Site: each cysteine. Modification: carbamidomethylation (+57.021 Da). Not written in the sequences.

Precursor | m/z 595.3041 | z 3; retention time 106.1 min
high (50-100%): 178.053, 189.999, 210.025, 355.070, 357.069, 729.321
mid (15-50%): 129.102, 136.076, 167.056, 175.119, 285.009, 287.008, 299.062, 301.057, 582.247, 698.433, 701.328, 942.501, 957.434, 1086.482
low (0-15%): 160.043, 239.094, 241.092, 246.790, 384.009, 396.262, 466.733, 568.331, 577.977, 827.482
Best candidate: MRYMFIDELQRGPK (prob. 0.90)
Modified residues: none
Share of listed intensity explained: 31%
Cleavages seen: 5 of 13
Precursor neutral mass: 1782.890 Da
Order taken from the database: M1-M4, L9-K14
Peaks accounted for: 129.102 -> y1-H2O, 136.076 -> imm(Y), 582.247 -> b4, 698.433 -> y6, 701.328 -> a5, 729.321 -> b5, 827.482 -> y7, 942.501 -> y8, 957.434 -> b7, 1086.482 -> b8

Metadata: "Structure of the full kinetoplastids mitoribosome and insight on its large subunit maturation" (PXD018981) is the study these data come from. Organisms in this study: Leishmania tarentolae and Trypanosoma cruzi cruzi. Protein cleavage by trypsin. The instrument used was Q Exactive.